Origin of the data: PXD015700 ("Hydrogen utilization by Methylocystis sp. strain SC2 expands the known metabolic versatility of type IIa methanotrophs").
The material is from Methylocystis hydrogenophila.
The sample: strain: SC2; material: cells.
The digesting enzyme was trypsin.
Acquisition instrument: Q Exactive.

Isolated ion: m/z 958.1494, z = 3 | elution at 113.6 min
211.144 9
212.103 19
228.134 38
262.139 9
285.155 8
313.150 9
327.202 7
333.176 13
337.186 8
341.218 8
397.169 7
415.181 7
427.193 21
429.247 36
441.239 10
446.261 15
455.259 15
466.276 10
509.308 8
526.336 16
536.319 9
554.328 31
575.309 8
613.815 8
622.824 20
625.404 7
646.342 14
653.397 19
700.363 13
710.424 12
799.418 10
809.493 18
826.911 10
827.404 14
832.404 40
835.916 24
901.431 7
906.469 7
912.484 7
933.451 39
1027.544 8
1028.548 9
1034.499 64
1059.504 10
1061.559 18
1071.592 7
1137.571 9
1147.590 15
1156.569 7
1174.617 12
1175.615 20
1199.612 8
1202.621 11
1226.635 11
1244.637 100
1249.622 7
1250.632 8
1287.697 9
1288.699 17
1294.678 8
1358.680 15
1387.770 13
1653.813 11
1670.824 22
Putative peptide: GAVLGGVVGVFDMPNTNPLTTGEAELADK
Conf.: very high, 99%
Modified residues: none
Formula: C125H202N32O43S
Calculated monoisotopic mass: 2871.4324 Da
Precursor error: -2.1 ppm
Intensity explained: 71%
Backbone bonds with an ion: 20 of 28
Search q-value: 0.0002
Neutral mass: 2871.426 Da
Stretches of unproven order: G1-V3, F11-D12, P14-T16, G22-E23, D28-K29
Ions assigned:
y12: 1244.637
y10: 1034.499
y8: 832.404
y9: 933.451
b3: 228.134
b7: 554.328
y16++: 835.916
y16: 1670.824
internal PNTN: 427.193
y12++: 622.824
b8: 653.397
internal PN: 212.103
b10: 809.493
a7: 526.336
b6: 455.259
y4: 446.261
y11: 1147.590
y13: 1358.680
y6: 646.342
y16-NH3++: 827.404
y3: 333.176
b9: 710.424
b13: 1202.621
y16-NH3: 1653.813
y12-H2O: 1226.635
y16-H2O++: 826.911
b7-H2O: 536.319
internal PL: 211.144
internal PNT: 313.150
y2: 262.139
y12-H2O++: 613.815
y5: 575.309
b4: 341.218
y17++: 901.431
internal VLGG: 327.202
a8: 625.404
b12: 1071.592
Likely interfering peptide: ELGDIVLFDIVDGVPQGK, 2+, precursor 957.51. Ions: b4 415.181, y4 429.247, y7 700.363, y10 1027.544, y11 1174.617, y12 1287.697